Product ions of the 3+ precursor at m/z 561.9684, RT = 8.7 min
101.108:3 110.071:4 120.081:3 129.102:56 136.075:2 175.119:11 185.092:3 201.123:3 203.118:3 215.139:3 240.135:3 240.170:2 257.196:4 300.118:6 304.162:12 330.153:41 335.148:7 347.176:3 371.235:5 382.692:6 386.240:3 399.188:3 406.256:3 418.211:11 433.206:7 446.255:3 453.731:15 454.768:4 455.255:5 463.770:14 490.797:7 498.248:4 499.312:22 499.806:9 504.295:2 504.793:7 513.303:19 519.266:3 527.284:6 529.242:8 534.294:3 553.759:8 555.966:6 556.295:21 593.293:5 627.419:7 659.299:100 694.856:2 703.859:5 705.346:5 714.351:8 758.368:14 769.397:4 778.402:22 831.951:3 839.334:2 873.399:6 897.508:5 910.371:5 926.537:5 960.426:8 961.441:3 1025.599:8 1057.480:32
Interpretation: KKEIKPSDVPEEER
Est. probability: 99%
Modified residues: none | Formula: C72H122N20O26 | Monoisotopic mass: 1682.8839 Da | Explained intensity: 75% | Bonds covered: 12 of 13 | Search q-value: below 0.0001 | Source protein: succinate dehydrogenase (Amuc_0985, B2UQS9) | Location: 315-328 | Taxon: Akkermansia muciniphila | Precursor neutral mass: 1682.883 Da
Fragment assignments: a(1) at 101.108, b(2)²⁺ at 129.102, y(1) at 175.119, int(PS) at 185.092, b(2)-NH3 at 240.170, b(2) at 257.196, int(PSD) at 300.118, y(2) at 304.162, y(5)²⁺ at 330.153, b(3) at 386.240, int(PSDV) at 399.188, b(7)²⁺ at 406.256, y(3) at 433.206, b(8)-H2O²⁺ at 454.768, b(8)-NH3²⁺ at 455.255, b(8)²⁺ at 463.770, b(9)-H2O²⁺ at 504.295, b(9)-NH3²⁺ at 504.793, b(9)²⁺ at 513.303, y(9)²⁺ at 529.242, precursor-H2O³⁺ at 555.966, precursor-NH3³⁺ at 556.295, y(10)²⁺ at 593.293, b(5) at 627.419, y(5) at 659.299, y(12)-H2O²⁺ at 705.346, y(12)²⁺ at 714.351, y(6) at 758.368, y(13)-H2O²⁺ at 769.397, y(13)²⁺ at 778.402, y(7) at 873.399, b(8) at 926.537, y(8) at 960.426, b(9) at 1025.599, y(9) at 1057.480

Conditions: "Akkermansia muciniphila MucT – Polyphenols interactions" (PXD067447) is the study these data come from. Sample source (organism): Akkermansia muciniphila ATCC BAA-835. The digestion used trypsin. Precursors were fragmented using HCD; instrument: Orbitrap Exploris 480.